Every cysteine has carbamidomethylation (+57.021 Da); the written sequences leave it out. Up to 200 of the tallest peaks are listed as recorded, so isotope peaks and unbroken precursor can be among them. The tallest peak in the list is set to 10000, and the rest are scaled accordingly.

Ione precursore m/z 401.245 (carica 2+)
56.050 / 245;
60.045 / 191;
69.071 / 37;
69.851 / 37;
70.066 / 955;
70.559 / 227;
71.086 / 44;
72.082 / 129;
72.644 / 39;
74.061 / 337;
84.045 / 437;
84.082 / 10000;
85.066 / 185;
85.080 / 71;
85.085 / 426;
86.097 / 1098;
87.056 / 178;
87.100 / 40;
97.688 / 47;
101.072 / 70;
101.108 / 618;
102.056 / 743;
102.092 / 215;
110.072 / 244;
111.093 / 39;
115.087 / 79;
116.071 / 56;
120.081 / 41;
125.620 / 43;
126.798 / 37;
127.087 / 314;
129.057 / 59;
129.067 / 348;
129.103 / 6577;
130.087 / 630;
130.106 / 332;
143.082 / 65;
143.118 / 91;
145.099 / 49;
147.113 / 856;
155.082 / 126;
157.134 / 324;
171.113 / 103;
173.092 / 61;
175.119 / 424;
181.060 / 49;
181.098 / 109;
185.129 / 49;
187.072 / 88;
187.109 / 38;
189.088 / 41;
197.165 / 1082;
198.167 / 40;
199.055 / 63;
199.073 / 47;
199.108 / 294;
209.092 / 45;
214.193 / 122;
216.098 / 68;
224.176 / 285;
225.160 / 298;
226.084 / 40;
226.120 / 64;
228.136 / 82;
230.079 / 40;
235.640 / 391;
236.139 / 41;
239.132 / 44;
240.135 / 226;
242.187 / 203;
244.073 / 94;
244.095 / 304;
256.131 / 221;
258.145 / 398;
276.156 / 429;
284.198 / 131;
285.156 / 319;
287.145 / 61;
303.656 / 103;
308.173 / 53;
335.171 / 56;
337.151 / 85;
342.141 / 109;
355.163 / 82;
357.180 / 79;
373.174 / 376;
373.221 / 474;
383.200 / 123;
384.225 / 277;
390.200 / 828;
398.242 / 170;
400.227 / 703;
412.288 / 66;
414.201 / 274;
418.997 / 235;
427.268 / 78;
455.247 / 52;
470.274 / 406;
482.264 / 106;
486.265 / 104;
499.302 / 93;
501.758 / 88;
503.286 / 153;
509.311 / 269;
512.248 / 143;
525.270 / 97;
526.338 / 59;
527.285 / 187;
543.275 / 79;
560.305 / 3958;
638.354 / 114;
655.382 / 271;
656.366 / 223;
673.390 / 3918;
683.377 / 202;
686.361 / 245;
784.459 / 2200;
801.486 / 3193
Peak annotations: [(84.05, "imm. E-H2O"), (84.08, "imm. K-NH3"), (85.09, "imm. K-NH3 M+1"), (86.10, "imm. L/I"), (87.06, "imm. N"), (87.10, "imm. L/I M+1"), (101.11, "a1"), (102.06, "imm. E"), (129.10, "y1-H2O"), (130.09, "y1-NH3"), (130.11, "y1-H2O M+1"), (147.11, "y1"), (214.19, "a2"), (224.18, "b2-H2O"), (225.16, "b2-NH3"), (242.19, "b2"), (258.15, "y2-H2O"), (276.16, "y2"), (284.20, "internal-LGL"), (285.16, "internal-GLN"), (357.18, "internal-LNE"), (373.17, "y3-NH3"), (390.20, "y3"), (398.24, "internal-LGLN"), (414.20, "internal-GLNE"), (503.29, "y4"), (509.31, "b5-NH3"), (526.34, "b5"), (543.28, "y5-NH3"), (560.31, "y5"), (638.35, "b6-NH3"), (655.38, "b6"), (656.37, "y6-NH3"), (673.39, "y6"), (801.49, "precursor")]
Likeliest peptide: KLGLNEK - secure, 99%
Modifications: none
Formula: C35H64N10O11
Theoretical neutral mass: 800.4756 Da
Intensity explained: 71%
Order taken from the database: none

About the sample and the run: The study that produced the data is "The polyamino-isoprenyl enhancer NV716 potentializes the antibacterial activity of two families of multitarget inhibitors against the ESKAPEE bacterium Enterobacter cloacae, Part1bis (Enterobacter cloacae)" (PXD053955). This one is from Enterobacter cloacae. Recorded for this sample: strain: ATCC 23355; material: cell lysate; extract: streptavidin enrichment of click-labelled proteins. Protease for the digest: trypsin. MS used: Q Exactive Plus. Charge deconvolution was applied to those fragments whose charge was readable.